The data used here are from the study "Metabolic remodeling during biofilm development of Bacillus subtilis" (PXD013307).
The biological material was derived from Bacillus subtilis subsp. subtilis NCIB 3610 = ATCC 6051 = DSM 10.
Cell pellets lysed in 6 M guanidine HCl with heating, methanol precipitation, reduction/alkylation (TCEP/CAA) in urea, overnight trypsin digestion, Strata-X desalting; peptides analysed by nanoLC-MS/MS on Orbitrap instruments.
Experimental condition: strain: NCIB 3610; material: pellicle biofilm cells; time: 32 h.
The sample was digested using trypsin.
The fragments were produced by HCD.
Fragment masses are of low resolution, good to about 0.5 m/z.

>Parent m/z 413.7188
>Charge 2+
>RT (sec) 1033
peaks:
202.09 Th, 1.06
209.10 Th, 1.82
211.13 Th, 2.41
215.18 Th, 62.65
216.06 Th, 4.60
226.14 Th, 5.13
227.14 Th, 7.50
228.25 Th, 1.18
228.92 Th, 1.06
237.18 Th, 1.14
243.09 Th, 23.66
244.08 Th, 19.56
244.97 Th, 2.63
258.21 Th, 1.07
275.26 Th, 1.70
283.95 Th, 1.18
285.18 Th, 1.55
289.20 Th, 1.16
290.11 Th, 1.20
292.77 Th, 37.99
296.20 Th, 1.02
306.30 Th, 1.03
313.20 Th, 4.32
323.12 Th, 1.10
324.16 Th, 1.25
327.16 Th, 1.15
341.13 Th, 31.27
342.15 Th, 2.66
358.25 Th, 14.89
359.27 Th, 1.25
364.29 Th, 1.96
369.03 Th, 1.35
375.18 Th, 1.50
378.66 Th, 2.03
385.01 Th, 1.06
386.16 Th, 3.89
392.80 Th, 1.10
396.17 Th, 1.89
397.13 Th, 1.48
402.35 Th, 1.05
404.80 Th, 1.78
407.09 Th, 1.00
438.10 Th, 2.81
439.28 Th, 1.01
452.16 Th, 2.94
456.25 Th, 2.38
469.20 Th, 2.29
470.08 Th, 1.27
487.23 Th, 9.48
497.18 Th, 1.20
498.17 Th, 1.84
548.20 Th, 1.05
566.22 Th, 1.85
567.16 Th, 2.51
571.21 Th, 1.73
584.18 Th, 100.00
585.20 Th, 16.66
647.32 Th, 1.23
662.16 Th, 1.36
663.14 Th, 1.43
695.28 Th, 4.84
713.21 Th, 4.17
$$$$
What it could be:
* LEPENPK (confident)
Formula: C36H59N9O13 | Calculated monoisotopic mass: 825.4232 Da | Mass error: -0.2 ppm | Bond coverage: 5 of 6 | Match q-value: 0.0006 | Protein match: SPbeta prophage-derived glycosyltransferase SunS (sunS, O31986) | Residues: 246-252 | Protein's organism: Bacillus subtilis | Measured neutral mass: 825.423 Da | Residues the ladder does not order: P6-K7
Peaks accounted for:
y2: 244.08
y3: 358.25
y4: 487.23
y5: 584.18
y5^2: 292.77
y6: 713.21
b2: 243.09
y2-H2O: 226.14
y2-NH3: 227.14
y3-NH3: 341.13
y5-NH3: 567.16
y6-H2O: 695.28
b4-NH3: 452.16
a2: 215.18
y3 iso1: 359.27
y5 iso1: 585.20